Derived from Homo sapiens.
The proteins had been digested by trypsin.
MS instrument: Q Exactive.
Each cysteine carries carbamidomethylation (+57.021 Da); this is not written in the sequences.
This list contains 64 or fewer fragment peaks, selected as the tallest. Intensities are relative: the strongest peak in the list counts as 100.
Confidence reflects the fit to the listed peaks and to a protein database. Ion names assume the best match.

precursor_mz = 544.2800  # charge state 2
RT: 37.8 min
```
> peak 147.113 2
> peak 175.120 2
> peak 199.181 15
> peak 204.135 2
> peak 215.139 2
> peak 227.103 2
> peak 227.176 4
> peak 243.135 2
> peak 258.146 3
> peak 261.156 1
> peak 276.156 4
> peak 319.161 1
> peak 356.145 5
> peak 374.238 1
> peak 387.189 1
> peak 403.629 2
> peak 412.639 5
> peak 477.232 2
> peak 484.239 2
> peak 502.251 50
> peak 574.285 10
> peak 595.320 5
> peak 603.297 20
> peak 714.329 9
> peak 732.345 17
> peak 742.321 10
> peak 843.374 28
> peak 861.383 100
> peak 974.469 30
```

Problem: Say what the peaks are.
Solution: y1+ +K (147.11); y2+ +E (276.16); y4+ +PE (502.25); y5+ +T (603.30); y6+ +E (732.35); y7+ +E (861.38); y8+ +L (974.47); b2+ +LL (227.18); y2-H2O+ (258.15); y3-H2O+ (387.19); y4-H2O+ (484.24); y6-H2O+ (714.33); y7-H2O+ (843.37); a2+ (199.18); int LE-CO (215.14); int PE (227.10); int LE (243.14); int PEE (356.15)

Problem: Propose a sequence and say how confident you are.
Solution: LLEETPEEK (confidence 99%)

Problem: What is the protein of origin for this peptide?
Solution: Platelet-activating factor acetylhydrolase IB subunit alpha2 (PAFAH1B2, P68402), residues 216 to 224.